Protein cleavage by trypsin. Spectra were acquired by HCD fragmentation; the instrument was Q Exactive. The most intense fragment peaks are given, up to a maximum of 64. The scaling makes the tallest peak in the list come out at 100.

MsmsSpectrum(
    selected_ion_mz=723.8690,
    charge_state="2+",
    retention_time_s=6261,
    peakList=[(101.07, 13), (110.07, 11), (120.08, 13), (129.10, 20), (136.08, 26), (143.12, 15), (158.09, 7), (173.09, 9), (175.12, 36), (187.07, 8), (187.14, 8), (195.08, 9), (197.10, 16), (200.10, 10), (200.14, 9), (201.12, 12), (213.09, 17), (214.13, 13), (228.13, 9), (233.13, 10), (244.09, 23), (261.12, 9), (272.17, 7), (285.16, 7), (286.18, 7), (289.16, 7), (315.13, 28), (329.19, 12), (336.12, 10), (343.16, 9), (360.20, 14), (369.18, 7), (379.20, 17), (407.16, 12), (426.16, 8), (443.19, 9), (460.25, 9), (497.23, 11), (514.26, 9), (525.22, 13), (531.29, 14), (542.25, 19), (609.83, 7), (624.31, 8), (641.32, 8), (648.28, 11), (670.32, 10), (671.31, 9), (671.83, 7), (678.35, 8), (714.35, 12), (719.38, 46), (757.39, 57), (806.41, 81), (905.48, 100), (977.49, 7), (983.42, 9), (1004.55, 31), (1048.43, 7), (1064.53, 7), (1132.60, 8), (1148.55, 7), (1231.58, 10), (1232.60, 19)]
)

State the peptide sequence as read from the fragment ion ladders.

Neutral mass 1445.723 Da (precursor m/z 723.8690, 2+).

y ladder as read from the C-terminus, with water plus a proton (19.018) as the base:
y1 175.12: +156.10 = R
y ion 289.16: +114.04 = possibly N, or G + G
y ion 360.20: +71.04 = A
y ion 719.38: +359.18 = a gap, not read here
y ion 806.41: +87.03 = S
y ion 905.48: +99.07 = V
y ion 1004.55: +99.07 = V
y ion 1132.60: +128.05 = Q
Between the last y ion and the whole peptide (MH+): 314.13 = a mass that would fit Q + W

From a start of one proton (1.007), the b ions read from the N-terminal end:
b ion 200.10: +199.09 = a mass that would fit A + Q
b ion 315.13: +115.03 = D
b ion 443.19: +128.06 = Q
b ion 542.25: +99.06 = V
b ion 641.32: +99.07 = V

Putting the steps together: [199.09]DQVVS[359.18]A[114.04]R. This is not a full sequence.

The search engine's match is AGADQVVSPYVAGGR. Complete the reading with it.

199.09 Da is AGA, whose residues add up to 199.096.
359.18 Da is PYV, whose residues add up to 359.185.
114.04 Da is GG, whose residues add up to 114.043.
Whole peptide: calculated 1445.726 Da, measured 1445.723.

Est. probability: 99%
Ion assignments:
101.07 a2
136.08 Imm-Y
158.09 y1-NH3
175.12 y1
187.07 AD internal
200.10 b3
200.14 QV-CO internal
228.13 QV internal
233.13 PY-CO internal
244.09 DQ internal
261.12 PY internal
285.16 VAGG internal
286.18 VVS internal
289.16 y3
315.13 b4
343.16 DQV internal
360.20 y4
426.16 b5-NH3
443.19 b5
514.26 a6
525.22 b6-NH3
542.25 b6
641.32 b7
719.38 y7
806.41 y8
905.48 y9
1004.55 y10
1132.60 y11